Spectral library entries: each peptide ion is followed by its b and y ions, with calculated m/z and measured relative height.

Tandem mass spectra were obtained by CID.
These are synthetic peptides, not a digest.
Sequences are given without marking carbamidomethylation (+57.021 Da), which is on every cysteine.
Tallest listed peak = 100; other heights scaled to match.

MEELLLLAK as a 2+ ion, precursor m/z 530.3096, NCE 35
218.15	5	y2
261.09	30	b2
331.23	10	y3
390.13	14	b3
444.32	18	y4
503.22	9	b4
557.40	20	y5
616.30	8	b5
670.49	23	y6
729.39	8	b6
799.53	100	y7
842.47	7	b7
913.51	3	b8
928.57	29	y8

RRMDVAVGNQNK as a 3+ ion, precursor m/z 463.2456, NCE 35
147.11	5	y1
157.11	4	b2(2+)
222.63	1	b3(2+)
261.16	5	y2
280.14	100	b4(2+)
313.21	4	b2
329.68	6	b5(2+)
330.18	3	y6(2+)
365.19	12	b6(2+)
389.21	2	y3
414.73	21	b7(2+)
415.23	10	y8(2+)
443.24	20	b8(2+)
444.25	14	b3
472.74	1	y9(2+)
500.26	35	b9(2+)
503.26	2	y4
538.26	1	y10(2+)
559.28	6	b4
560.28	10	y5
564.29	47	b10(2+)
621.31	27	b11(2+)
658.35	1	b5
659.35	5	y6
730.38	5	y7
829.45	20	y8

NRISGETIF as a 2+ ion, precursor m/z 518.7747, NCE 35
166.09	23	y1
271.15	7	b2
279.17	7	y2
379.69	14	b7(2+)
380.22	27	y3
384.24	7	b3
436.24	100	b8(2+)
461.75	12	y8(2+)
471.27	7	b4
509.26	70	y4
528.29	3	b5
566.28	3	y5
653.31	4	y6
657.33	9	b6
758.38	34	b7
766.40	5	y7
871.46	72	b8
922.50	1	y8